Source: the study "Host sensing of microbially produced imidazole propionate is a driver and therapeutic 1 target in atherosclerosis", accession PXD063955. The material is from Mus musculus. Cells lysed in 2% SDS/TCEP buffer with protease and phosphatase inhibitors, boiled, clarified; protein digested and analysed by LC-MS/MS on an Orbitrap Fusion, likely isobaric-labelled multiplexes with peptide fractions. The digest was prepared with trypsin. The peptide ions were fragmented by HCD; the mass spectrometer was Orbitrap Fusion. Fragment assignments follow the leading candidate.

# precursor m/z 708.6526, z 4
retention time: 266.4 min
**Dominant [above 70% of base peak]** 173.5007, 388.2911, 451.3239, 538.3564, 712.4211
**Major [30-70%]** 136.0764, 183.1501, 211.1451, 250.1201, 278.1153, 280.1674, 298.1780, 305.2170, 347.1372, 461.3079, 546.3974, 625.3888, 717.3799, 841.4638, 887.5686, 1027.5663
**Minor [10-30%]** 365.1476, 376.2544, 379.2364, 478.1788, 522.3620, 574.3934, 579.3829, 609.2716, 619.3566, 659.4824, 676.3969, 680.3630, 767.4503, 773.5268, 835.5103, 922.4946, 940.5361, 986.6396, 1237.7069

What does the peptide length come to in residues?
It has 20 residues.

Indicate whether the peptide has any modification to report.
Yes, the peptide bears a TMTpro tag on K11 and a TMTpro tag on K20.

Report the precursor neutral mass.
Mass (neutral) 2830.581 Da, computed as (m/z − 1.00728) × 4.

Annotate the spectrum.
y1 451.3239
y2 538.3564
y4 712.4211
a2 250.1201
b3-H2O 347.1372
tag ion 305.2170
internal PI-CO 183.1501
b2 278.1153
imm Y 136.0764
internal PIS-H2O 280.1674
internal PIS 298.1780
y3 625.3888
y5 841.4638
internal LK[+304.2071] 546.3974
y7 1027.5663
internal PI 211.1451
b4-H2O 478.1788
y9++ 619.3566
y9 1237.7069
b3 365.1476
internal LLK[+304.2071] 659.4824
y10++ 835.5103
b5 609.2716
y6 940.5361
internal NLLK[+304.2071] 773.5268

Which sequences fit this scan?
  NYSMIVNNLLK[+304.2071]PISVESSSK[+304.2071] (99%)

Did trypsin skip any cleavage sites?
None.

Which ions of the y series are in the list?
y1, y2, y3, y4, y5, y6, y7, y9 and y10.